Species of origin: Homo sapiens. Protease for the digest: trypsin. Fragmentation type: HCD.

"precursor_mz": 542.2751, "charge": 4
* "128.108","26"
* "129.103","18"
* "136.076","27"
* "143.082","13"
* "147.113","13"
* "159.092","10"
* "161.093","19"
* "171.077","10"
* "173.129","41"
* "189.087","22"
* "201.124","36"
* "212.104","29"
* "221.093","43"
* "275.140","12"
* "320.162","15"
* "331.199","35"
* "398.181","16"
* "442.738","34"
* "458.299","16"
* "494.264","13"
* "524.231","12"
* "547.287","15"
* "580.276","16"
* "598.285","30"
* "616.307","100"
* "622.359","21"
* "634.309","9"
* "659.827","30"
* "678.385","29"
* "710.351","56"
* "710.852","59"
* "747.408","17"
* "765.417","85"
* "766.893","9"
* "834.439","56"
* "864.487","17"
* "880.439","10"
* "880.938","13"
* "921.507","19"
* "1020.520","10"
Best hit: VTSTSGTITSPNWPDKYPSK
Reliability: 99%
Monoisotopic mass: 2165.0641 Da
Explained intensity: 62%
From protein: Bone morphogenetic protein 1 (BMP1, P13497)
Location: 751-770
Protein's organism: Homo sapiens
Precursor neutral mass: 2165.071 Da
Order not fixed by the main ion series: V1-T2, S3-T7, P11-N12, P14-D15, P18-S19
Assignments: y1-H2O+ = 129.103 | Imm-Y = 136.076 | y1+ = 147.113 | Imm-W = 159.092 | internal TS-CO = 161.093 | internal TS-H2O = 171.077 | a2+ = 173.129 | internal TS = 189.087 | b2+ = 201.124 | internal PN = 212.104 | y3+ = 331.199 | internal PNW = 398.181 | y4+ = 494.264 | y10++ = 616.307 | y5+ = 622.359 | b7+ = 634.309 | y11++ = 659.827 | y12++ = 710.351 | y12++ iso1 = 710.852 | y13++ = 766.893 | y7+ = 834.439 | y16-H2O++ = 880.439 | y16-NH3++ = 880.938 | y8+ = 1020.520